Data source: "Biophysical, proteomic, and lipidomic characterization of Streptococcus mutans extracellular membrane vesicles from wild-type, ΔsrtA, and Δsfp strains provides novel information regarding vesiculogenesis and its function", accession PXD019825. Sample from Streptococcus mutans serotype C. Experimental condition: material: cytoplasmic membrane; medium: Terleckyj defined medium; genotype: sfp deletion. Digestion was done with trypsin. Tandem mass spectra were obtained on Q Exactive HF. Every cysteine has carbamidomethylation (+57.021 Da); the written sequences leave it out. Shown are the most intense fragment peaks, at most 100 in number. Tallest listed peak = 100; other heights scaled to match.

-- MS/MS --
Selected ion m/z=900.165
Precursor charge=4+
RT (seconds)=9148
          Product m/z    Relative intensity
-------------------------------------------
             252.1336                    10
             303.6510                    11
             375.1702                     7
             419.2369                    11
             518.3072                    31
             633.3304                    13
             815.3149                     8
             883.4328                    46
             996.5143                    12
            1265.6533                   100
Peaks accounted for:
| m/z | ion |
|---|---|
| 419.24 | y3 +PFR |
| 518.31 | y4 +V |
| 633.33 | y5 +D |
| 883.43 | y7 +SY |
| 996.51 | y8 +I |
| 1265.65 | y11 +PTA |
| 815.31 | b7 |
Interpretation: DNQQEAEPNYWIEDDSWLVPTAISYDVPFR, 60%; another sequence or form, 40%